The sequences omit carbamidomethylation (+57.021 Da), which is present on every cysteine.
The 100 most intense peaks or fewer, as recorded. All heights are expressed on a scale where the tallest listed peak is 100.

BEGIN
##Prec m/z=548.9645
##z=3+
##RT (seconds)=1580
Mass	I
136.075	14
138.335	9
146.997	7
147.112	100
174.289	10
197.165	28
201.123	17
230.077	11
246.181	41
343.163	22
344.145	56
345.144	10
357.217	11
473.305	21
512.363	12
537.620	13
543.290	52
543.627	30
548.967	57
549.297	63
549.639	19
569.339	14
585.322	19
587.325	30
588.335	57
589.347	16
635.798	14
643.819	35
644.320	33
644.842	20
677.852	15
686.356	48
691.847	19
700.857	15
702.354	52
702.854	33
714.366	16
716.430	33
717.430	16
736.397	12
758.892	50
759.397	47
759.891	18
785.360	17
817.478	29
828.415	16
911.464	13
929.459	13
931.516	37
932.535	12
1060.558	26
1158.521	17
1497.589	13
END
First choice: KLDDLENTKDNLVK
Assignment confidence: almost certain
PTMs: none
Chemical formula: C70H121N19O26
Error: -0.8 ppm
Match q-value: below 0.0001
Species: Saccharomyces cerevisiae
Stretches of unproven order: none
Annotation: 147.11 y1 +K | 246.18 y2 +V | 473.31 y4 +NL | 588.34 y5 +D | 716.43 y6 +K | 817.48 y7 +T | 931.52 y8 +N | 1060.56 y9 +E | 587.33 y10 2+ +L | 644.84 y11 2+ +D | 702.35 y12 2+ +D | 758.89 y13 2+ +L | 357.22 b3 +KLD | 585.32 b5 +DL | 714.37 b6 +E | 828.42 b7 +N | 929.46 b8 +T | 643.82 b11 2+ +KDN | 691.85 b12-NH3 2+ | 543.29 p-NH3 3+ | 548.97 p 3+ | 230.08 int DN | 343.16 int DNL | 344.15 int LDD | 543.63 p-NH3 3+ iso1 | 549.30 p 3+ iso1 | 644.32 b11 2+ iso1 | 702.85 y12 2+ iso1 | 717.43 y6 iso1 | 759.40 y13 2+ iso1 | 759.89 y13 2+ iso2

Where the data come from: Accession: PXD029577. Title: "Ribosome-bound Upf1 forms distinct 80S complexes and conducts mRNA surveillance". The sample originates from Saccharomyces cerevisiae. Sample details: method: Orbitrap Fusion Lumos, C-terminal FLAG tag dataset. Proteins were subjected to digestion with trypsin.